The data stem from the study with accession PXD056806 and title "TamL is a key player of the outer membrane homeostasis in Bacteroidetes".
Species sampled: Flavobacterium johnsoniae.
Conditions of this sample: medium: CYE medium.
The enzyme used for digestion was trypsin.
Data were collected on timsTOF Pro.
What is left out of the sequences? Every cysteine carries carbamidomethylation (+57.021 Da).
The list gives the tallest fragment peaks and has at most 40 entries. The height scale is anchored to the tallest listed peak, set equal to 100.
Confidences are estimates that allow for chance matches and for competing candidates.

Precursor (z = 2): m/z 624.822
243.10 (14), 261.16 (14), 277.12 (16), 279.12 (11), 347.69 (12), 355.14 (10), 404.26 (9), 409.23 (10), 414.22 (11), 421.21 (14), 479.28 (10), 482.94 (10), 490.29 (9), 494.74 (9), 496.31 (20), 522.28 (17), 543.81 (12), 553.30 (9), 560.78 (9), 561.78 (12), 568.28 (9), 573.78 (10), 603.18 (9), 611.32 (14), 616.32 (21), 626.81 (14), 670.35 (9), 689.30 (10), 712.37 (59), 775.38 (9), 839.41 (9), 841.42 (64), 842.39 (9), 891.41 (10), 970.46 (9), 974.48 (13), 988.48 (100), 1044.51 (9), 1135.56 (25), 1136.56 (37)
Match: IFFETDHLAR (prob. 99%)
Calculated monoisotopic mass: 1247.6299 Da
Intensity explained: 57%
Cleavages seen: 6 of 9
From protein: TIGR02757 family protein (SAMN05444388_105197, A0A1M5P127)
Residues: 141-150
Order taken from the database: H7-R10
Fragment ions:
m/z 261.16: b2+
m/z 277.12: int. FE
m/z 347.69: y6-H2O++
m/z 421.21: y7++
m/z 479.28: y4-NH3+
m/z 494.74: y8++
m/z 496.31: y4+
m/z 568.28: y9++
m/z 611.32: y5+
m/z 616.32: precursor-NH3++
m/z 712.37: y6+
m/z 841.42: y7+
m/z 970.46: y8-H2O+
m/z 988.48: y8+
m/z 1135.56: y9+